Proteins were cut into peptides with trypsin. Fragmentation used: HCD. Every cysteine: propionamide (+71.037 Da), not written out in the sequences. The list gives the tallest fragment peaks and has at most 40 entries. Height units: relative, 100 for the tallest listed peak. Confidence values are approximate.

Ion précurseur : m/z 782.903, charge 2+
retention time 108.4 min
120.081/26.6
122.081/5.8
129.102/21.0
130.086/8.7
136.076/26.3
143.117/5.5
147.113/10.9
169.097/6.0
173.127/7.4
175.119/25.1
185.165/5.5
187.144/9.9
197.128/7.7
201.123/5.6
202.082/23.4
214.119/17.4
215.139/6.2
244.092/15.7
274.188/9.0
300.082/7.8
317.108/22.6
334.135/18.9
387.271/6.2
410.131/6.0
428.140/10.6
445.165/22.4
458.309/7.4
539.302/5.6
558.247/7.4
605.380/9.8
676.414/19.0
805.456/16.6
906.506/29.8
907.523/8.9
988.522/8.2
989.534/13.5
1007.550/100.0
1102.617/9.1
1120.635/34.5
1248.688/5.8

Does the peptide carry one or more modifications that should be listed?
Nope.

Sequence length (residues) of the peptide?
Peptide length = 14 residues.

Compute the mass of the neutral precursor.
Take the m/z, subtract 1.00728, multiply what remains by 2, and you get 1563.791 Da.

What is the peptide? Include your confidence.
SNDQITTEAFALVR [0.99]

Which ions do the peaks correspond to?
120.081 is F immonium | 175.119 is y1 | 187.144 is IT-CO internal | 197.128 is IT-H2O internal | 202.082 is b2 | 215.139 is IT internal | 244.092 is DQ internal | 274.188 is y2 | 300.082 is b3-NH3 | 317.108 is b3 | 387.271 is y3 | 428.140 is b4-NH3 | 445.165 is b4 | 458.309 is y4 | 558.247 is b5 | 605.380 is y5 | 676.414 is y6 | 805.456 is y7 | 906.506 is y8 | 989.534 is y9-H2O | 1007.550 is y9 | 1102.617 is y10-H2O | 1120.635 is y10 | 1248.688 is y11

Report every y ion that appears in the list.
y1, y2, y3, y4, y5, y6, y7, y8, y9, y10 and y11.

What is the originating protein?
Protein translocase subunit SecA (secA, G9FI55, Phaeocystis antarctica), residues 56 to 69; it is shared, with other genes numbering 1.